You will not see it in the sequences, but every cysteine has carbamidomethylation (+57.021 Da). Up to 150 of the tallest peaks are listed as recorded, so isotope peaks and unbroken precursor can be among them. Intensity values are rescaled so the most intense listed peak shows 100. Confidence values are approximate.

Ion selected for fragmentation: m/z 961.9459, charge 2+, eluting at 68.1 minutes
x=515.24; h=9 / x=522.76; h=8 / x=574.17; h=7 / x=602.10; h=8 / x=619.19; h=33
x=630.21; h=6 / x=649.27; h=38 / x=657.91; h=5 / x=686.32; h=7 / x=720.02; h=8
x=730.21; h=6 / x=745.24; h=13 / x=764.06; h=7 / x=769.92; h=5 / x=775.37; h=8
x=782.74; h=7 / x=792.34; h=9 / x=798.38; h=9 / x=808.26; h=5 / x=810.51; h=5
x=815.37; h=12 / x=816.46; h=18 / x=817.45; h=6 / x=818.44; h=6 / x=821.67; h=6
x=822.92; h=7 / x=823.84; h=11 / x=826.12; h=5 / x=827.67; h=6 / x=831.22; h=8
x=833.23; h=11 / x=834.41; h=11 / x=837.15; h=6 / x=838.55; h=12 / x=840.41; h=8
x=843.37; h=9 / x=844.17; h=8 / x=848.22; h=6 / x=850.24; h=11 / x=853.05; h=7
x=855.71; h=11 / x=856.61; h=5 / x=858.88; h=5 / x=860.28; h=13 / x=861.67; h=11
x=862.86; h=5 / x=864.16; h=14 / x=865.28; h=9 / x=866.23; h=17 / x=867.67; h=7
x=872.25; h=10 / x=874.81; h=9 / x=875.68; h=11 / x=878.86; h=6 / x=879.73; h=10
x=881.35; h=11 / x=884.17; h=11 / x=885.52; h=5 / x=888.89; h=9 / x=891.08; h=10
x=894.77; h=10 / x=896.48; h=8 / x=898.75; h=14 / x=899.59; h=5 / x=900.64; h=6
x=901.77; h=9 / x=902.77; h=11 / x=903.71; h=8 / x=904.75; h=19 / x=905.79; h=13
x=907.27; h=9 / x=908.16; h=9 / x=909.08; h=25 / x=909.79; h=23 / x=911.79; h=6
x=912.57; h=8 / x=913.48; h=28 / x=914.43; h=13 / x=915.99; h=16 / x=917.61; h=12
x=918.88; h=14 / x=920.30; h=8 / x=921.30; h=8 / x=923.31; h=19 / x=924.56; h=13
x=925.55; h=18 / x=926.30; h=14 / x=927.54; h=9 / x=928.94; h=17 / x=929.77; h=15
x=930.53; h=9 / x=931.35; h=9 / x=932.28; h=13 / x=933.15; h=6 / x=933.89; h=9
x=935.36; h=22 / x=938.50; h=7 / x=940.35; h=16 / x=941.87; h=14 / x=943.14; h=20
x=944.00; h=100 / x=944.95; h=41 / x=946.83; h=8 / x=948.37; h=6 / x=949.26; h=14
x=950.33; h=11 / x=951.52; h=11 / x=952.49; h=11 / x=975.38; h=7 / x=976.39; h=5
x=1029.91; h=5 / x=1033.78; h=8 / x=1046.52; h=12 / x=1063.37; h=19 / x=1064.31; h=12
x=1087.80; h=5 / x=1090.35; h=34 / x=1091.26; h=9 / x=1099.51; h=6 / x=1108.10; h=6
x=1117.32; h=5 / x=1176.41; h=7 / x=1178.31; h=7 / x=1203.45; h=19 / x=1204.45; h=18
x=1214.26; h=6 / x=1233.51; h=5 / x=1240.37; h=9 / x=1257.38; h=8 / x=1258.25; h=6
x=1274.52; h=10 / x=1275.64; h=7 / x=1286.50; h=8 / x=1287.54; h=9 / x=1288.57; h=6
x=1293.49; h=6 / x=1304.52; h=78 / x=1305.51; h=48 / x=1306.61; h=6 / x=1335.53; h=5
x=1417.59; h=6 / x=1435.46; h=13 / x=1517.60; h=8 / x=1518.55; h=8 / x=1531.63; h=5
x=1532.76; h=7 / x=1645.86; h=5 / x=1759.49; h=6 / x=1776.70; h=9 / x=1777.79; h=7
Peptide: LYENVTLDDDDDGPTLK
Estimated confidence: 99%
Modified residues: none | Elemental formula: C82H127N19O34 | Calculated mass: 1921.8793 Da | Precursor error: -1.1 ppm | Protein: PPIase cyclophilin-type domain-containing protein (PMACD_LOCUS11522, A0A821VA06) | Position in protein: 704-720 | Precursor neutral mass: 1921.877 Da | Residues the ladder does not order: L1-Y2, N4-V5, G13-L16
Marked peaks: 515.24 = y_5, 630.21 = y_6 +D, 745.24 = y_7 +D, 860.28 = y_8 +D, 975.38 = y_9 +D, 1090.35 = y_10 +D, 1203.45 = y_11 +L, 1304.52 = y_12 +T, 1517.60 = y_14 +NV, 823.84 = y_15++ +E, 619.19 = b_5, 833.23 = b_7 +TL, 948.37 = b_8 +D, 1063.37 = b_9 +D, 1293.49 = b_11 +DD, 1776.70 = b_16, 1286.50 = y_12-H2O, 815.37 = b_7-H2O, 931.35 = b_8-NH3, 602.10 = b_5-NH3 or y_11++, 976.39 = y_9 M+1, 1064.31 = b_9 M+1, 1091.26 = y_10 M+1, 1305.51 = y_12 M+1, 1518.55 = y_14 M+1, 1777.79 = b_16 M+1

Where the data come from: Biological source: Pieris rapae rapae. Sperm from ejaculatory duct separated by panning in PBS with protease inhibitor, pelleted; tryptic peptides on 50 cm PepMap C18, 240 min gradient, Orbitrap Fusion Lumos DDA positive mode, CID MS2; label-free quantification in Proteome Discoverer 2.4. Experimental condition: health: wild-caught adult male. Digestion enzyme: trypsin. Precursors were fragmented using CID; instrument: Orbitrap Fusion Lumos. Low-resolution MS/MS; allow 0.5 m/z on fragment masses.